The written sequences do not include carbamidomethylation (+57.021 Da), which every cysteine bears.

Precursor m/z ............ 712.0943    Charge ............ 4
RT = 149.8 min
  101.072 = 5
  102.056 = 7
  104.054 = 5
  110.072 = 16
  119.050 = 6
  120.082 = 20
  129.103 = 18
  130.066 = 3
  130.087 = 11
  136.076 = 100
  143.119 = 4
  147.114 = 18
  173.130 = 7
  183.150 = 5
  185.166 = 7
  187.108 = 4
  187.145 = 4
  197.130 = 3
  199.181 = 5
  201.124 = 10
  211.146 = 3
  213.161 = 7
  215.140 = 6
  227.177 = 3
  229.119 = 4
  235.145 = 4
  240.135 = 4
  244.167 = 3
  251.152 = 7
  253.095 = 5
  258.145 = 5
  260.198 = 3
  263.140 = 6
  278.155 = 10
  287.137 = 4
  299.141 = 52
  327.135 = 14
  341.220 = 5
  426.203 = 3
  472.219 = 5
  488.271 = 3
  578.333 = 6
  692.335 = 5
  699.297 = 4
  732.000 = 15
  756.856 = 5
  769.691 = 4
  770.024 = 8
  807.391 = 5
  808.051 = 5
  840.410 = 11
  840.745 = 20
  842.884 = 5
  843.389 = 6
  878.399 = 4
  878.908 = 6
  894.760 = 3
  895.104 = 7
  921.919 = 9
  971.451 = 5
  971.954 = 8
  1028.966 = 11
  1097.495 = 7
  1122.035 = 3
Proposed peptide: YYVLLHDVSAGDEQRAESIYEEMK
Confidence in the match: secure
Chemical formula: C125H189N31O43S; Theoretical neutral mass: 2844.3276 Da; Bonds covered: 15 of 23; Organism: Homo sapiens
Identified fragments:
147.11 y1
278.16 y2
699.30 y5
692.34 y11(2+)
756.86 y12(2+)
842.88 y14(2+)
878.40 y15(2+)
921.92 y16(2+)
971.45 y17(2+)
1028.97 y18(2+)
1097.50 y19(2+)
732.00 y19(3+)
769.69 y20(3+)
807.39 y21(3+)
840.41 y22(3+)
894.76 y23(3+)
327.14 b2
426.20 b3
129.10 y1-18
130.09 y1-17
299.14 a2
173.13 int SI-28
185.17 int VL-28
187.11 int VS
199.18 int LL-28
201.12 int SI
213.16 int VL
227.18 int LL
235.15 int YV-28
240.14 int VSA-18
251.15 int LH
253.10 int HD
258.15 int VSA
263.14 int YV
101.07 imm(Q)
102.06 imm(E)
104.05 imm(M)
110.07 imm(H)
136.08 imm(Y)
770.02 y20(3+) M+1
840.75 y22(3+) M+1
843.39 y14(2+) M+1
878.91 y15(2+) M+1
971.95 y17(2+) M+1

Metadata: Sample origin: Homo sapiens. Sample details: method: Q Exactive, LC-MS/MS. The proteins were cleaved with trypsin. Precursor fragmentation: HCD.